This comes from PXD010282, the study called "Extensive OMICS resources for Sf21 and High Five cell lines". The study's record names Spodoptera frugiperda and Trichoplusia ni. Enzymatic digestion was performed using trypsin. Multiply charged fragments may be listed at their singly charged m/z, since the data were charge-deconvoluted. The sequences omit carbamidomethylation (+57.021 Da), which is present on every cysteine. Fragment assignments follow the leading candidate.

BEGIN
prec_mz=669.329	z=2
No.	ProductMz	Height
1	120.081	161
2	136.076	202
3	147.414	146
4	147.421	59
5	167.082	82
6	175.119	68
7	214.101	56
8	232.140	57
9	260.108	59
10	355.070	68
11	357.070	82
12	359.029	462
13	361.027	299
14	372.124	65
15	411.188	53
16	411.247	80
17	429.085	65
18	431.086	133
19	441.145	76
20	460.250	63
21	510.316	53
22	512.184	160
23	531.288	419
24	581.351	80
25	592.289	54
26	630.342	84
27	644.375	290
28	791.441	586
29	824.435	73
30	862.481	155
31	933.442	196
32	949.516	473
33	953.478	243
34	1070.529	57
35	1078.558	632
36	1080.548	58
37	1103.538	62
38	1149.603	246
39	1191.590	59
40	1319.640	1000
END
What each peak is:
y1 +R	175.12
y2 +G	232.14
y4 +EV	460.25
y5 +A	531.29
y6 +I	644.38
y7 +F	791.44
y8 +A	862.48
y9 +S	949.52
y10 +E	1078.56
b2 +QM	260.11
y11-H2O	1191.59
b3-NH3	372.12
immonium F	120.08
What it could be:
- QMESAFIAEVGR 99%
Modifications: none | Calculated mass: 1336.6445 Da | Measured neutral mass: 1336.643 Da | Order taken from the database: Q1-M2, E9-V10